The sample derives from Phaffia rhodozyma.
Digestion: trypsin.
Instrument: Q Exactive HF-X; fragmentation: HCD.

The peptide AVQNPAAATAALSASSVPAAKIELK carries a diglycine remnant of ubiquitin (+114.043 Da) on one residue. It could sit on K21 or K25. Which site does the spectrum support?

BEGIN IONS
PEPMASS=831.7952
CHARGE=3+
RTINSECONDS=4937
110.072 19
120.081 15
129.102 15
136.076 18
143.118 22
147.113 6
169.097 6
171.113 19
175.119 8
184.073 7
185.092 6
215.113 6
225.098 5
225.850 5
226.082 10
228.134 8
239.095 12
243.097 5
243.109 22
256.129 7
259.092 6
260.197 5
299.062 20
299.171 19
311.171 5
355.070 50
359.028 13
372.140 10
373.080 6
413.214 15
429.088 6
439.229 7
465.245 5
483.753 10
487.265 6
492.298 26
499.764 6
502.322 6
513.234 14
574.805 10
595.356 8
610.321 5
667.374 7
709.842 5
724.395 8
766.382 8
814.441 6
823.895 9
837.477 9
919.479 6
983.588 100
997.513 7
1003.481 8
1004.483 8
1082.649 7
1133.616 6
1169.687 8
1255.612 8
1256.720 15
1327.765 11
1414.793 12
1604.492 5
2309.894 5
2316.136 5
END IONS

Looking at y(1) at 147.113, y(2) at 260.197 and y(4) at 502.322, the match is with K21, not with K25. The modification is assigned to K21: AVQNPAAATAALSASSVPAAK(+114.04)IELK.

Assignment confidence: confident
Peak labels: 129.102 (y(1)-H2O); 143.118 (a(2)); 147.113 (y(1)); 171.113 (b(2)); 260.197 (y(2)); 299.171 (b(3)); 311.171 (internal PAAA); 413.214 (b(4)); 439.229 (internal VQNP); 492.298 (y(8)²⁺); 502.322 (y(4)); 595.356 (internal PAAK(+114.04)I); 724.395 (internal PAAK(+114.04)IE); 983.588 (y(8)); 1082.649 (y(9)); 1169.687 (y(10)); 1256.720 (y(11)); 1327.765 (y(12)); 1414.793 (y(13))